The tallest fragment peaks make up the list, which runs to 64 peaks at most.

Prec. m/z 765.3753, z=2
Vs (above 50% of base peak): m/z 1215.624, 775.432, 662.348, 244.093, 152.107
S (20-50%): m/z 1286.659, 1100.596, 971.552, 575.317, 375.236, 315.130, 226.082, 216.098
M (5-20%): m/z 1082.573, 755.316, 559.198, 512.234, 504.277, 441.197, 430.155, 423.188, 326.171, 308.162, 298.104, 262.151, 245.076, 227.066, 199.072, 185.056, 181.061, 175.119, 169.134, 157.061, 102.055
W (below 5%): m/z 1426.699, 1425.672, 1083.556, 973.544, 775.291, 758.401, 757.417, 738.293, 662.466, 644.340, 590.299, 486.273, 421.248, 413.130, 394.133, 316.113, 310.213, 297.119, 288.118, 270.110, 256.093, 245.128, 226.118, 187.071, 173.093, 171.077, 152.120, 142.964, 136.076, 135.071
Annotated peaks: 102.055 [imm E]; 175.119 [y1]; 187.071 [int. AD]; 216.098 [a2]; 226.082 [b2-H2O]; 227.066 [b2-NH3]; 244.093 [b2]; 245.076 [int. DE]; 245.128 [y2-NH3]; 262.151 [y2]; 270.110 [int. SAE-H2O]; 288.118 [int. SAE]; 297.119 [b3-H2O]; 298.104 [b3-NH3]; 308.162 [int. EK(cr)-H2O]; 310.213 [int. K(cr)L]; 315.130 [b3]; 316.113 [int. EAD]; 326.171 [int. EK(cr)]; 375.236 [y3]; 413.130 [b4-NH3]; 423.188 [int. DEK(cr)-H2O]; 430.155 [b4]; 441.197 [int. DEK(cr)]; 504.277 [y4]; 512.234 [int. ADEK(cr)]; 559.198 [b5]; 575.317 [y5]; 644.340 [y6-H2O]; 662.348 [y6]; 738.293 [b6-NH3]; 755.316 [b6]; 757.417 [y7-H2O]; 758.401 [y7-NH3]; 775.432 [y7]; 971.552 [y8]; 1100.596 [y9]; 1215.624 [y10]; 1286.659 [y11]
Candidate: NEADEK(cr)LSAELSR, firm
Modified residues: crotonylation on K6
Chemical formula: C63H104N18O26
Theoretical neutral mass: 1528.7369 Da
Mass error: -0.6 ppm
Bonds covered: 11 of 12
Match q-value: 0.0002
Measured neutral mass: 1528.736 Da

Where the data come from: The sample was obtained from Escherichia coli. The study asks whether lysine crotonylation occurs in Escherichia coli and how the crotonyltransferase YjgM affects polymyxin resistance through crotonylation of PmrA. Crotonylated peptides were enriched from whole-cell protein digests and analysed by LC-MS/MS. Only one wild-type run is deposited here. The sample: material: whole-cell protein; genotype: wild type; extract: crotonyl-lysine peptide enrichment. Proteolysis was carried out with trypsin. Tandem mass spectra were obtained on Q Exactive by means of HCD fragmentation.